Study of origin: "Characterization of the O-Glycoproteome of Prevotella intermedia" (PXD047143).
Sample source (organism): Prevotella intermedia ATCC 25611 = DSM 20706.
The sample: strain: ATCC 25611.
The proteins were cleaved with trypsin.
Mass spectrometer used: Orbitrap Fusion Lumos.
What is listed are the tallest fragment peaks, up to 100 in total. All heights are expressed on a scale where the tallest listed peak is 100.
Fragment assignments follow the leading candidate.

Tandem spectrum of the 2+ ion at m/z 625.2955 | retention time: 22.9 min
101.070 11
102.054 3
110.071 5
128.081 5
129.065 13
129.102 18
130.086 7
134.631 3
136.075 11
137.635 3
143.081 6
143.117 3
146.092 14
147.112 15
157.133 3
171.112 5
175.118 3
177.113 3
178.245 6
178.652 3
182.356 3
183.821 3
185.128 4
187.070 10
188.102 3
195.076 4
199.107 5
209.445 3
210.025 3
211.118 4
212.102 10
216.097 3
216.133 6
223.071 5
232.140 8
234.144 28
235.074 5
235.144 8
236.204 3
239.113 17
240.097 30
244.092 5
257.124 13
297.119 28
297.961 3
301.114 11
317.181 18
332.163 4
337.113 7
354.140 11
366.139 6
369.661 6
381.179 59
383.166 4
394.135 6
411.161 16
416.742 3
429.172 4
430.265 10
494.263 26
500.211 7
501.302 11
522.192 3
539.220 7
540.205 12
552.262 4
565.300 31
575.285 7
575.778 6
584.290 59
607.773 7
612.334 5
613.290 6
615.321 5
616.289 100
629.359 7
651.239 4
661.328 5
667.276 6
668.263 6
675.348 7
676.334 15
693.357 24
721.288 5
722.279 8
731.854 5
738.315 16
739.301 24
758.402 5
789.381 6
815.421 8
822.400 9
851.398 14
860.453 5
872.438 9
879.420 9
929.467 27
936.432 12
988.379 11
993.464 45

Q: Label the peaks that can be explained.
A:
y1: 147.112
y2: 234.144
y3: 381.179
y4: 494.263
y5: 565.300
y6: 693.357
y7: 822.400
y8: 879.420
y10: 993.464
b2: 257.124
y1-18: 129.102
y1-17: 130.086
y2-18: 216.133
y3-64: 317.181
y4-64: 430.265
y5-64: 501.302
y6-64: 629.359
y6-18: 675.348
y6-17: 676.334
y7-64: 758.402
y8-64: 815.421
y10-64: 929.467
y11-18^2: 552.262
b2-18: 239.113
b2-17: 240.097
b3-17: 297.119
b4-17: 354.140
b5-17: 411.161
b6-18: 539.220
b6-17: 540.205
b7-18: 667.276
b7-17: 668.263
b8-18: 738.315
b8-17: 739.301
b9-18: 851.398
a1: 101.070
parent-18^2: 616.289
internal-AI-28: 157.133
internal-AI: 185.128
internal-GE: 187.070
internal-M(ox)S: 235.074
internal-GGE: 244.092
internal-GGGE: 301.114
internal-AIM(ox): 332.163
imm E: 102.054

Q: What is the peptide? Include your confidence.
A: QQGGGEQAIM(ox)SK, probability 99%

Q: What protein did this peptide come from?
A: Threonine--tRNA ligase (thrS, A0A1P8JL00), residues 619 to 630.